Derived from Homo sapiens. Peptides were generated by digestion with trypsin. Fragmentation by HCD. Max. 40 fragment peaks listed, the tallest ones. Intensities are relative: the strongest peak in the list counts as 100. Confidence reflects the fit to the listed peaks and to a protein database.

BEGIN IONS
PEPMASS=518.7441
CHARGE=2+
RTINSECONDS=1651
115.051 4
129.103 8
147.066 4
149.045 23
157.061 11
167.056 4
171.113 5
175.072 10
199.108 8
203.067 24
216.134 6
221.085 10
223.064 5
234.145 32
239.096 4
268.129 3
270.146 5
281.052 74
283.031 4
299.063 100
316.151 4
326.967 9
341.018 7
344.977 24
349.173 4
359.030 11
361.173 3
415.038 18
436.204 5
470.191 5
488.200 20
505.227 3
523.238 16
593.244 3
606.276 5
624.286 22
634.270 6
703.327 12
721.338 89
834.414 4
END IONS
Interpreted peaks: y2 = 234.145 | y3 = 349.173 | y4 = 436.204 | y5 = 523.238 | y6 = 624.286 | y7 = 721.338 | y7(2+) = 361.173 | b2 = 203.067 | b3 = 316.151 | y1-H2O = 129.103 | y2-H2O = 216.134 | y5-H2O = 505.227 | y6-H2O = 606.276 | y7-H2O = 703.327 | a2 = 175.072 | internal PTSSD = 488.200
Assignment: SDLPTSSDSK
Estimated probability: 99%
Formula: C41H69N11O20; Calculated monoisotopic mass: 1035.4720 Da; Precursor error: +1.6 ppm; Share of listed intensity explained: 43%; Backbone bonds with an ion: 7 of 9; Taxon: Homo sapiens; Measured neutral mass: 1035.474 Da; Order not fixed by the main ion series: S1-D2, S9-K10